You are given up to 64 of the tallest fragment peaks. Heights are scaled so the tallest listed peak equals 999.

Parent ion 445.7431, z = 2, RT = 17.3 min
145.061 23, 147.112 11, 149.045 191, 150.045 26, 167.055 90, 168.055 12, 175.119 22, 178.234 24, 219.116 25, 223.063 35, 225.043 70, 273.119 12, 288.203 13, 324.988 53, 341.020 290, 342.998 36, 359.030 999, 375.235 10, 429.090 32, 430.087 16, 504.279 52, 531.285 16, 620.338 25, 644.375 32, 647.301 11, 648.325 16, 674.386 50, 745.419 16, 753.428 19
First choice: SGAGIESLR picked at isotope +1
Estimated probability: 0.90
Modifications: none
Formula: C36H64N12O14
Calculated mass: 888.4665 Da
Explained intensity: 9%
What each peak is: 175.119 -> y1, 288.203 -> y2, 375.235 -> y3, 504.279 -> y4, 674.386 -> y6, 745.419 -> y7, 145.061 -> b2, 273.119 -> b4

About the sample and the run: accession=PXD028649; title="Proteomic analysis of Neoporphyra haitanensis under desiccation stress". Source species: Pyropia haitanensis. The sample: material: thalli; treatment: hydrated (control). Peptides were generated by digestion with trypsin. Acquisition details: instrument Orbitrap Fusion Lumos, fragmentation HCD.